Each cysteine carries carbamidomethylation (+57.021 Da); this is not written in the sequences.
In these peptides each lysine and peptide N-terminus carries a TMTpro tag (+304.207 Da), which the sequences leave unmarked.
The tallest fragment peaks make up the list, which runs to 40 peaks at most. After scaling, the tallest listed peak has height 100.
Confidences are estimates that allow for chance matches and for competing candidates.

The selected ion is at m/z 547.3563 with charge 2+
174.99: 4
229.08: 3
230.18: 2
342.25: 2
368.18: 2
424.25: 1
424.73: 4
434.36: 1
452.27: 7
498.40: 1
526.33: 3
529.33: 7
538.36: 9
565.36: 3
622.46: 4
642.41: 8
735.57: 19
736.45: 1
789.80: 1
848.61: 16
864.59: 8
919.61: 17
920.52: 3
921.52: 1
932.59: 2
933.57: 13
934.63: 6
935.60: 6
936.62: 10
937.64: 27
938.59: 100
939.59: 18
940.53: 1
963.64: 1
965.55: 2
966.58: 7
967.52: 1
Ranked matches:
- FLGLLAR (0.99)
Molecular formula: C46[13C]7H89N11[15N]2O11 | Precursor mass error: +0.0 ppm | Explained intensity: 32% | Backbone bonds with an ion: 6 of 6 | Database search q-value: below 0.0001 | Precursor neutral mass: 1092.698 Da | Order not fixed by the main ion series: none
Peak labels:
- 174.99: y1
- 229.08: y2-NH3
- 342.25: y3-NH3
- 424.25: a1
- 452.27: b1
- 529.33: y5
- 538.36: prec-H2O 2+
- 565.36: b2
- 622.46: b3
- 642.41: y6
- 735.57: b4
- 736.45: b4 isotope
- 848.61: b5
- 919.61: b6
- 920.52: b6 isotope

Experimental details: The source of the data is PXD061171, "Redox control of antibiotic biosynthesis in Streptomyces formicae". The specimen is from Streptomyces formicae. Sample details: material: whole-cell biomass; medium: SFM agar; time: 5 days growth. Digestion enzyme: trypsin. Instrument: Orbitrap Eclipse (fragmentation by CID). Fragment masses are of low resolution, good to about 0.5 m/z.